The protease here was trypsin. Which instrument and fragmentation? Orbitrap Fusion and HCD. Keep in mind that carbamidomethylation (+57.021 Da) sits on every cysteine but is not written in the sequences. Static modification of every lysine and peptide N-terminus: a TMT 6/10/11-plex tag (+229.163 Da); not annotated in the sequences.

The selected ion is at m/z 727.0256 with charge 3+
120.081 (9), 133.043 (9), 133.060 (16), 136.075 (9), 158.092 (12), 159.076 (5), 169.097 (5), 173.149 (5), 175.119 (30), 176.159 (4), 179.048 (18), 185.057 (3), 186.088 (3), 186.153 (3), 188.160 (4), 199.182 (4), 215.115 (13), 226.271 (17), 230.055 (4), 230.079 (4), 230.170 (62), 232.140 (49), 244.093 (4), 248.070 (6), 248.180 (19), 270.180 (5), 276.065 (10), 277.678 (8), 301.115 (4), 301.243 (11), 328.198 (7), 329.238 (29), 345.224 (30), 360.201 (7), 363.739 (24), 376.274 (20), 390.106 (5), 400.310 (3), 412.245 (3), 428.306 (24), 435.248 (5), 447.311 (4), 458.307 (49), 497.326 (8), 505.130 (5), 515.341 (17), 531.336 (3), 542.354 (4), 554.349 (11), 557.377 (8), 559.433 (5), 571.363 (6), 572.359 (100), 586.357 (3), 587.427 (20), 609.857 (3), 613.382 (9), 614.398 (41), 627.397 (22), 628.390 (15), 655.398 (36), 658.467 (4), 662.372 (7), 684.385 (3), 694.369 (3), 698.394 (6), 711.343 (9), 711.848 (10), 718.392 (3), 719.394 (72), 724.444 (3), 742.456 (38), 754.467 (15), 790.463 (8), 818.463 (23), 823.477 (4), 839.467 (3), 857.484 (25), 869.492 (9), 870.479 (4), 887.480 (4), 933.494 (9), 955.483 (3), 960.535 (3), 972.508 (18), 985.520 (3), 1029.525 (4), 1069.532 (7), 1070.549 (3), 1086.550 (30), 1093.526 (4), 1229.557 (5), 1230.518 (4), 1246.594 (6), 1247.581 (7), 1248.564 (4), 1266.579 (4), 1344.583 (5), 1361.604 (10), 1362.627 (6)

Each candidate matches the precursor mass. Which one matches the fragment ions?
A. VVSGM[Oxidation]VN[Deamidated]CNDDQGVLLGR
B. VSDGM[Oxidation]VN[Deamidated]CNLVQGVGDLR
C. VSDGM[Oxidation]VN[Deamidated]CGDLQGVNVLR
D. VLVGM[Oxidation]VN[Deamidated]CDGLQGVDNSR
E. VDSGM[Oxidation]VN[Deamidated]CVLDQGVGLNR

Answer: A

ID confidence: confident
Fragment annotation: {"y1 +R": 175.119, "y2 +G": 232.140, "y3 +L": 345.224, "y4 +L": 458.307, "y5 +V": 557.377, "y6 +G": 614.398, "y7 +Q": 742.456, "y8 +D": 857.484, "y9 +D": 972.508, "y10 +N": 1086.550, "y11 +C": 1246.594, "y12 +N[Deamidated]": 1361.604, "b1 +V": 329.238, "b2 +V": 428.306, "b3 +S": 515.341, "b4 +G": 572.359, "b5 +M[Oxidation]": 719.394, "b6 +V": 818.463, "b7 +N[Deamidated]": 933.494, "b8 +C": 1093.526, "y1-NH3": 158.092, "y2-NH3": 215.115, "y3-NH3": 328.198, "y8-H2O": 839.467, "y9-NH3": 955.483, "y10-NH3": 1069.532, "y11-NH3": 1229.557, "y12-NH3": 1344.583, "b3-H2O": 497.326, "b4-H2O": 554.349, "b5-CH4SO": 655.398, "b6-CH4SO": 754.467, "b7-CH4SO": 869.492, "b8-CH4SO": 1029.525, "a1": 301.243, "a2": 400.310, "a6": 790.463, "QG internal": 186.088, "DQ internal": 244.093, "N[Deamidated]C-CO internal": 248.070, "GVL internal": 270.180, "N[Deamidated]C internal": 276.065, "DQG internal": 301.115, "N[Deamidated]CN internal": 390.106, "immonium C(cam)": 133.043, "intact tag": 230.170}